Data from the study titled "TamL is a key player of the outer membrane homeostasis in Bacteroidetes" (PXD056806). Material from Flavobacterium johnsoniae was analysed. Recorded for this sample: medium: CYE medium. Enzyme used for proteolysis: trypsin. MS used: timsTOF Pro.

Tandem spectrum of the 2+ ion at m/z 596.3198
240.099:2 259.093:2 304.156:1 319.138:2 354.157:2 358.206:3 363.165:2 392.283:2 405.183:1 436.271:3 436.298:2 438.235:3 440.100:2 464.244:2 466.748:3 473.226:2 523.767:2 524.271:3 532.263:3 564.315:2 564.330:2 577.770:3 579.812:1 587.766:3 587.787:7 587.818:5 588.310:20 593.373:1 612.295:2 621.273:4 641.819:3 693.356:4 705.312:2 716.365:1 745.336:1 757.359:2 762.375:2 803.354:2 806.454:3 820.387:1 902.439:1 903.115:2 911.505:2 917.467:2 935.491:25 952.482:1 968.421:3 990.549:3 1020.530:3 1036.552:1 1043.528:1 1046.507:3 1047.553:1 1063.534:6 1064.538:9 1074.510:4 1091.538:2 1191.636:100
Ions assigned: y(4)+ 564.315, y(5)+ +E 693.356, y(6)+ +L 806.454, y(7)+ +E 935.491, y(8)+ +Q 1063.534, b(6)+ 757.359, y(7)-H2O+ 917.467, y(8)-NH3+ 1046.507, y(8)-NH3++ 523.767, a(3)+ 358.206, parent-NH3++ 587.818, parent+ 1191.636, y(8)-NH3++ M+1 524.271
Matches:
* KQELEEFIR (prob. 99%)
Modifications: none; Elemental formula: C53H86N14O17; Calculated mass: 1190.6295 Da; Error: -3.8 ppm; Intensity explained: 57%; Cleavages seen: 6 of 8; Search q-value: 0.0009; Residues whose order the peaks leave open: F7-R9